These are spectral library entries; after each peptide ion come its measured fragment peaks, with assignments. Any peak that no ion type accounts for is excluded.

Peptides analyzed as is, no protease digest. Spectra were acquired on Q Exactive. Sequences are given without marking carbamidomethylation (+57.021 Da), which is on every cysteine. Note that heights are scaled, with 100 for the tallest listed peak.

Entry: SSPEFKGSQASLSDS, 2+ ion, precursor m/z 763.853
147.077	23	a2
157.061	22	b2-H2O
173.129	12	int. SL-CO
175.072	44	b2
199.107	12	int. PE-CO
201.124	25	int. SL
203.066	100	y2-H2O
221.077	30	y2
227.103	34	int. PE
290.098	63	y3-H2O
308.109	26	y3
374.171	25	int. PEF
403.183	11	y4-H2O
676.822	30	y13²⁺
733.351	9	b7
820.379	9	b8
1088.504	10	b11-H2O
1106.512	23	b11
1126.534	12	y11
1219.595	20	b12
1352.635	11	y13
Estimated confidence: confident

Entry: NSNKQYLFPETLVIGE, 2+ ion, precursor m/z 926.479
148.061	4	y1
185.165	8	int. LV-CO
199.108	9	int. PE-CO
202.082	5	b2
205.082	11	y2
213.160	8	int. LV
227.102	25	int. PE
310.140	69	int. PET-H2O
318.166	11	y3
328.151	40	int. PET
441.234	21	int. PETL
512.310	6	y5-H2O
540.302	19	int. PETLV
572.278	9	b5
653.309	9	b11-NH3²⁺
653.387	18	int. PETLVI
709.360	8	b12-H2O²⁺
735.342	8	b6
848.427	23	b7
857.467	9	y8
977.478	10	b8-H2O
978.466	25	b8-NH3
995.495	100	b8
Estimated confidence: confident

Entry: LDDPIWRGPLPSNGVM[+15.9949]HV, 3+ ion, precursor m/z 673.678
159.092	24	imm(W)
185.092	28	int. PS
201.123	63	a2
229.118	89	b2
255.145	100	y2
338.183	44	y3-CH4SO
344.145	60	b3
396.704	27	y8-CH4SO²⁺
402.181	58	y3
428.703	36	y8²⁺
553.324	28	int. PIWR
558.270	24	y5
610.347	30	int. PIWRG
695.348	23	y7-CH4SO
701.373	26	y13-CH4SO²⁺
733.371	45	y13²⁺
759.344	38	y7
789.913	37	y14²⁺
792.404	58	y8-CH4SO
806.442	84	y15-CH4SO²⁺
838.444	64	y15²⁺
856.397	98	y8
863.955	27	y16-CH4SO²⁺
895.957	30	y16²⁺
953.484	27	b8
1135.620	30	a10
1163.621	26	b10
Estimated confidence: confident

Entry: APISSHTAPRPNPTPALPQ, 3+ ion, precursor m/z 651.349
141.103	3	a2
147.077	24	y1
169.097	7	b2
173.093	9	int. TA
227.102	11	y2-NH3
244.129	100	y2
593.305	3	b6
615.325	2	b12²⁺
694.354	3	b7
705.372	6	b14-H2O²⁺
714.375	12	b14²⁺
747.381	3	b8-H2O
762.901	5	b15²⁺
765.389	3	b8
789.411	3	b16-H2O²⁺
798.419	39	b16²⁺
845.959	3	b17-H2O²⁺
854.964	12	b17²⁺
1399.739	3	a14
1427.742	7	b14
Estimated confidence: confident